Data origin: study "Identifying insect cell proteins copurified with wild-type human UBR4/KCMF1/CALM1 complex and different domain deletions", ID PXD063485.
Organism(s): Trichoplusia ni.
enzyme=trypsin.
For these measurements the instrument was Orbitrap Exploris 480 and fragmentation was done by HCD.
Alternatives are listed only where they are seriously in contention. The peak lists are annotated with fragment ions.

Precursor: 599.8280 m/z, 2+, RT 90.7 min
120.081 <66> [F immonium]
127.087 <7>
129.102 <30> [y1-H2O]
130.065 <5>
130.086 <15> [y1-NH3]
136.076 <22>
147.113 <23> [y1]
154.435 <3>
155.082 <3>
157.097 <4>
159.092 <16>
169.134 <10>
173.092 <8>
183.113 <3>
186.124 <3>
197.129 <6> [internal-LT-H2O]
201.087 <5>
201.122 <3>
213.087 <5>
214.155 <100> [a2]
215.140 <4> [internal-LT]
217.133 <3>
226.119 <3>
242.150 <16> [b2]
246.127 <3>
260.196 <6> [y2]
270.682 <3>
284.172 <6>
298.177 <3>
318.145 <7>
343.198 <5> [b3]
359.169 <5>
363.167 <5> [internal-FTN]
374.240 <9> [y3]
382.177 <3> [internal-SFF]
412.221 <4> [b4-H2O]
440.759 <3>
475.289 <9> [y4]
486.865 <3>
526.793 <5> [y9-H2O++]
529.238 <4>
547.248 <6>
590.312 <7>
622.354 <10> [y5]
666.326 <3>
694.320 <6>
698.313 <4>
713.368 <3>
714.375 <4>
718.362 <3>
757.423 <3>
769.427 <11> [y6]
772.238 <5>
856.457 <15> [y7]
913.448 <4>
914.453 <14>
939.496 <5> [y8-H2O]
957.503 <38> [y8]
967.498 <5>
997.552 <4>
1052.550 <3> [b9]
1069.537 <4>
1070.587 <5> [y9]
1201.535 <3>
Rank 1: (cam)-ALTSFFTNIK
Confidence: moderate, 80%
Also possible: anything else, very low, 20%
Precursor neutral mass: 1197.641 Da